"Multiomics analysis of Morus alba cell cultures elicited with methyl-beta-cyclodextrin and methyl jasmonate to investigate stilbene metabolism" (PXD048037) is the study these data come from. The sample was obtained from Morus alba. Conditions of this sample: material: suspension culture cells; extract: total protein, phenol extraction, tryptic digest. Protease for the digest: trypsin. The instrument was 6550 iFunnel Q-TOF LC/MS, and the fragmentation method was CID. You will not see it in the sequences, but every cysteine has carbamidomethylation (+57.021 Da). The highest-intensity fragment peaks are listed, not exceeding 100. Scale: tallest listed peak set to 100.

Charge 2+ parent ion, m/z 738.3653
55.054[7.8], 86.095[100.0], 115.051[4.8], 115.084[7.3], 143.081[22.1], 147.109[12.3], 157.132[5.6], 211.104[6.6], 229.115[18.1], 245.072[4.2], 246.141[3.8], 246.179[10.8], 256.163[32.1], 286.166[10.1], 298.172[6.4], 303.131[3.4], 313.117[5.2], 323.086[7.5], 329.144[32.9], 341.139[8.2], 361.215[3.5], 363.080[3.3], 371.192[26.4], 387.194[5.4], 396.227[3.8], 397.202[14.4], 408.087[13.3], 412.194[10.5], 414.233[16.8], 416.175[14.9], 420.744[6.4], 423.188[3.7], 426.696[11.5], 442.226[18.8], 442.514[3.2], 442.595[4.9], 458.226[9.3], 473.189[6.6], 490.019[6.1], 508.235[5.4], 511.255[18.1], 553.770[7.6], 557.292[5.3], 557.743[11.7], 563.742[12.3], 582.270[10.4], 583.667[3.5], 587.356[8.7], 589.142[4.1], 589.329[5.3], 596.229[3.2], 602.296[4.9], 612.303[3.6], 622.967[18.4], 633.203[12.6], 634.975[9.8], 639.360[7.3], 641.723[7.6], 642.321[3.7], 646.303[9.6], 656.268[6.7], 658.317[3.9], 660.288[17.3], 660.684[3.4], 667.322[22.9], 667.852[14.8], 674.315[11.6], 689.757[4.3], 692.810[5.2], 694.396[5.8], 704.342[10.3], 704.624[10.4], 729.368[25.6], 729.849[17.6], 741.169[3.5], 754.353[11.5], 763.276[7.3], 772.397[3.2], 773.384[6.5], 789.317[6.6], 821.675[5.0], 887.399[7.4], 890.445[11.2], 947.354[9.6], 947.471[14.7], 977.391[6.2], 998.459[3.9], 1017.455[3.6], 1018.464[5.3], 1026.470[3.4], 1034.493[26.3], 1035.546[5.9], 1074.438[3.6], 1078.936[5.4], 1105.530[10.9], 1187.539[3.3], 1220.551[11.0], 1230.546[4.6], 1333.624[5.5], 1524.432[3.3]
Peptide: AAIDASGSVDEVDVK 99%
Formula: C61H102N16O26 | Matched intensity: 47% | Backbone bonds with an ion: 10 of 14 | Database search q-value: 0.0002 | Precursor neutral mass: 1474.716 Da
Fragment ions: imm(L/I) (86.095), a2 (115.084), b2 (143.081), internal ID (229.115), y2 (246.179), b3 (256.163), y3 (361.215), b4 (371.192), a5 (414.233), b5 (442.226), b6-H2O (511.255), y5 (589.329), y13-H2O 2+ (658.317), y13 2+ (667.322), y6 (704.342), precursor-H2O 2+ (729.368), precursor-NH3 2+ (729.849), b9-H2O (754.353), b9 (772.397), b10 (887.399), y8 (890.445), y9 (947.471), b11-H2O (998.459), y10-NH3 (1017.455), y10 (1034.493), y11 (1105.530), y12 (1220.551), b13 (1230.546), y13 (1333.624)